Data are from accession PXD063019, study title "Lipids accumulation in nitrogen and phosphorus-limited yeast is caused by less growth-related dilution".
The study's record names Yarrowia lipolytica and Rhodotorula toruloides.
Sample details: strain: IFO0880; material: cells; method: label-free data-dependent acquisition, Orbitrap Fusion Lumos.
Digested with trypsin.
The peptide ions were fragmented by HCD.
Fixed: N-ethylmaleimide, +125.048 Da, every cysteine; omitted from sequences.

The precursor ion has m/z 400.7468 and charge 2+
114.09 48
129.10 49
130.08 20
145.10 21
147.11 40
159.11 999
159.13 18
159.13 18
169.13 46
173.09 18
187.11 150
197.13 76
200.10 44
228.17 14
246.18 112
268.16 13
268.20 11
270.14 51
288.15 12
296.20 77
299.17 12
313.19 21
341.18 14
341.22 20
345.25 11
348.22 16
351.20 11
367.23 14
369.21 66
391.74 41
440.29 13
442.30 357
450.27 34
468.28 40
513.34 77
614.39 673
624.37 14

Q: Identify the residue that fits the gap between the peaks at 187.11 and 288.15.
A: Gap 101.04: threonine (T), residue mass 101.05.

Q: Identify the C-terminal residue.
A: K (lysine).

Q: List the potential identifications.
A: SVTAPVVK
Conf.: 0.99
Close rivals: none found

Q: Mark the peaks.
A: 159.11 [a2]; 614.39 [y6]; 442.30 [y4]; 187.11 [b2]; 246.18 [y2]; 513.34 [y5]; 296.20 [int PVV]; 197.13 [int PV]; 369.21 [int VTAP]; 270.14 [b3-H2O]; 129.10 [y1-H2O]; 169.13 [int PV-CO]; 391.74 [p-H2O^2]; 147.11 [y1]; 145.10 [int TA-CO]; 130.08 [y1-NH3]; 173.09 [int TA]; 348.22 [y7-H2O^2]; 228.17 [y2-H2O]; 367.23 [int APVV]; 341.18 [b4-H2O]; 268.16 [int APV]; 288.15 [b3]; 345.25 [y3]

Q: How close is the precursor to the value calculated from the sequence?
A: The expected m/z is 400.7475, making the error -1.6 ppm.

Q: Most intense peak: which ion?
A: The ion a2 accounts for m/z 159.11: the first 2 residues (SV), charge 1+, minus CO.